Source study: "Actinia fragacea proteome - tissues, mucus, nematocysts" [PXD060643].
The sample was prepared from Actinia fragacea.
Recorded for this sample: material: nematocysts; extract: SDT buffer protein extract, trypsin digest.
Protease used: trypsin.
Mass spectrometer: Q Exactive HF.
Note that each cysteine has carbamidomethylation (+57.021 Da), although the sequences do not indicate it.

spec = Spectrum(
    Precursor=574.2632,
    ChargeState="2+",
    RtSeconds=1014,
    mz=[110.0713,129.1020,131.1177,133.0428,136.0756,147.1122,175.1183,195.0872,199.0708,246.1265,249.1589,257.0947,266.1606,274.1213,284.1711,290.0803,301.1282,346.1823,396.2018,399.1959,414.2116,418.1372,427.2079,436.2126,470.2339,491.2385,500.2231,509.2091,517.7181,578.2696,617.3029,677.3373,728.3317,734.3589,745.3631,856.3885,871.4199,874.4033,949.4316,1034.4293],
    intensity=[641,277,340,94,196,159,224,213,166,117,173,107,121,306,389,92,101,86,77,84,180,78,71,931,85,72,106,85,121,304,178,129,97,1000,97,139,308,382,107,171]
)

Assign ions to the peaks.
110.07  Imm-H
129.10  y1-18
133.04  Imm-C(cam)
147.11  y1
246.13  a2
266.16  y2-18
274.12  b2
284.17  y2
399.20  y3
418.14  internal CEQ
470.23  y4
509.21  y8-17(2+)
517.72  y8(2+)
617.30  y5
728.33  y6-17
745.36  y6
856.39  y7-18
874.40  y7
1034.43  y8

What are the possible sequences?
LCEQFADHK
Chance of being right: 99%

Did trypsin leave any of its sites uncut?
Zero missed sites.

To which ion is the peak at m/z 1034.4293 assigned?
The ion y8 gives the peak at m/z 1034.4293; it corresponds to the last 8 residues (CEQFADHK), charge 1+.